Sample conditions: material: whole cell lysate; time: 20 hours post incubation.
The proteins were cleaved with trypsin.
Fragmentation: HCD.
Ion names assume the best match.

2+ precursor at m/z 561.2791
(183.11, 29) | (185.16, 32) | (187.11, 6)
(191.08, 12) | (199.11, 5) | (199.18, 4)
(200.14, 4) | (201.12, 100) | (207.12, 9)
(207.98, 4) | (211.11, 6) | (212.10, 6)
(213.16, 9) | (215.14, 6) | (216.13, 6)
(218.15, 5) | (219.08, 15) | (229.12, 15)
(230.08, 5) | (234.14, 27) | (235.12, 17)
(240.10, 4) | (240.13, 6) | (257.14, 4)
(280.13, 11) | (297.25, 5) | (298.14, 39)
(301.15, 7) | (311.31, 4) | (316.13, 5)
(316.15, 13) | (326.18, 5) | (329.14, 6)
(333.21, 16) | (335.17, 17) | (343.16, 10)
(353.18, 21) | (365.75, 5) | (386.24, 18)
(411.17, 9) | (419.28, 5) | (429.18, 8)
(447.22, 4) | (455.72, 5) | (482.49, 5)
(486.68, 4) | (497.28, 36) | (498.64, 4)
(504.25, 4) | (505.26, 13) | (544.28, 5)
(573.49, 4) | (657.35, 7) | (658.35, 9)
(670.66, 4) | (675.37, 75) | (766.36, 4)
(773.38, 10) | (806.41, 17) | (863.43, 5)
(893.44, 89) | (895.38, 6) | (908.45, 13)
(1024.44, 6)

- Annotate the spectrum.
  187.11 [internal-VS], 191.08 [internal-SM-CO], 201.12 [a(2)], 211.11 [b(2)-H2O], 216.13 [y(2)-H2O], 219.08 [internal-SM], 229.12 [b(2)], 230.08 [internal-GGD], 234.14 [y(2)], 298.14 [b(3)-H2O], 316.15 [b(3)], 329.14 [internal-GGDV], 333.21 [y(3)], 343.16 [internal-LGGD], 429.18 [b(4)-H2O], 447.22 [y(9)++], 505.26 [y(5)], 544.28 [y(6)-H2O], 657.35 [y(7)-H2O], 675.37 [y(7)], 806.41 [y(8)], 893.44 [y(9)]

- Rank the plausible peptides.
  1. EVSMLGGDVSK (prob. 0.99)

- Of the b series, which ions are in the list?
  b2 and b3.